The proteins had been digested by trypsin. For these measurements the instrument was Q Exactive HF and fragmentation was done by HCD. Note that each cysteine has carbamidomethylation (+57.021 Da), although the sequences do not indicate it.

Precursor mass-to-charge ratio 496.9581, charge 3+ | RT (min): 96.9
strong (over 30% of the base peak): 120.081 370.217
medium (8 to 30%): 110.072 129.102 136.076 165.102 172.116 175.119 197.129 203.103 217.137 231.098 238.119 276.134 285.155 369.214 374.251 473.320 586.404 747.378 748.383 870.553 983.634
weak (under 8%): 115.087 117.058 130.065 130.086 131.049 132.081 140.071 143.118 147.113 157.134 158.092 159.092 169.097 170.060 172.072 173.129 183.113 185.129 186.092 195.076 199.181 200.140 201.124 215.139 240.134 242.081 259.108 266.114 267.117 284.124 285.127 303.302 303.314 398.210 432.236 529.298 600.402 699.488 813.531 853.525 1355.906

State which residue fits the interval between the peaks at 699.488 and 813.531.
The gap comes to 114.043. The residue that fits is asparagine (N), residue mass 114.043.

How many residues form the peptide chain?
Its length is 13 residues.

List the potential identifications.
FQTELGNLLVAKR
Assignment confidence: confident

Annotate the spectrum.
- 120.081: imm F
- 158.092: y1-NH3
- 175.119: y1
- 259.108: b2-NH3
- 276.134: b2
- 285.155: internal LGN
- 374.251: y3
- 473.320: y4
- 586.404: y5
- 699.488: y6
- 813.531: y7
- 853.525: y8-NH3
- 870.553: y8
- 983.634: y9

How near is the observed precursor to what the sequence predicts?
The error is +4.3 ppm relative to the theoretical m/z of 496.9559.

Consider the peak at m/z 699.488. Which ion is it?
Ion y6 is the peak at m/z 699.488: the last 6 residues (LLVAKR), charge 1+.

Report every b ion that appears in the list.
b2.